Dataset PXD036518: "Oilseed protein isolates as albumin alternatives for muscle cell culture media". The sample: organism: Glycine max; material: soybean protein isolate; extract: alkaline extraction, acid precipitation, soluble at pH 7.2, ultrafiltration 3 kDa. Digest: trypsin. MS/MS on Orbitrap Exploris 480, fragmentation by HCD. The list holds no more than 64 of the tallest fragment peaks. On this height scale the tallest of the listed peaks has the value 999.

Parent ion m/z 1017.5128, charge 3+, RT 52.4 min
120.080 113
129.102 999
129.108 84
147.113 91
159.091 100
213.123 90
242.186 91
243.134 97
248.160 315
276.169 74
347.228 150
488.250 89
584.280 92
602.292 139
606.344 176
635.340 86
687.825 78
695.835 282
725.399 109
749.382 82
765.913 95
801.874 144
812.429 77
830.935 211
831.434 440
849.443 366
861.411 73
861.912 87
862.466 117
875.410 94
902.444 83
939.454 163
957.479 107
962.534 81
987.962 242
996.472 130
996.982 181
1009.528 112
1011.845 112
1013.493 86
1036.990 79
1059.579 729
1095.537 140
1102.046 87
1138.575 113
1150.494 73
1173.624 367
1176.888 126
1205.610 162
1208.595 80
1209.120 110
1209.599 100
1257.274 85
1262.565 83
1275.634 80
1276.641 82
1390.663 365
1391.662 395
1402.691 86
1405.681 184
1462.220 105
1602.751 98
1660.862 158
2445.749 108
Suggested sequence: KLETYNIFEHDPDFKNPIGWSTAVTK - confident
Modifications: none | Elemental formula: C141H208N34O42 | Calculated mass: 3049.5185 Da | Error: -0.6 ppm | Share of listed intensity explained: 75% | Backbone bonds with an ion: 18 of 25 | From protein: Cupin type-1 domain-containing protein (LOC100813415, I1LHP6) | Location: 236-261 | Organism: Glycine max | Precursor neutral mass: 3049.517 Da | Order not fixed by the main ion series: K1-L2, E3-Y5, P12-D13, G19-W20, S21-A23
Identified fragments: 120.080 = imm F | 129.102 = y(1)-H2O | 147.113 = y(1) | 159.091 = imm W | 242.186 = b(2) | 243.134 = int LE | 248.160 = y(2) | 276.169 = int FK | 347.228 = y(3) | 488.250 = int PDFK | 602.292 = int PDFKN | 606.344 = y(6) | 635.340 = b(5) | 695.835 = b(11)²⁺ | 749.382 = b(6) | 801.874 = b(13)²⁺ | 830.935 = y(15)²⁺ | 831.434 = y(8)-H2O | 849.443 = y(8) | 862.466 = b(7) | 875.410 = b(14)²⁺ | 939.454 = b(15)²⁺ | 962.534 = y(9) | 987.962 = b(16)-NH3²⁺ | 996.472 = b(16)²⁺ | 996.982 = b(16)²⁺ iso1 | 1009.528 = b(8) | 1011.845 = prec-NH3³⁺ | 1059.579 = y(10) | 1138.575 = b(9) | 1173.624 = y(11) | 1208.595 = y(21)²⁺ | 1275.634 = b(10) | 1276.641 = b(10) iso1 | 1390.663 = b(11) | 1391.662 = b(11) iso1 | 1602.751 = b(13) | 1660.862 = y(15)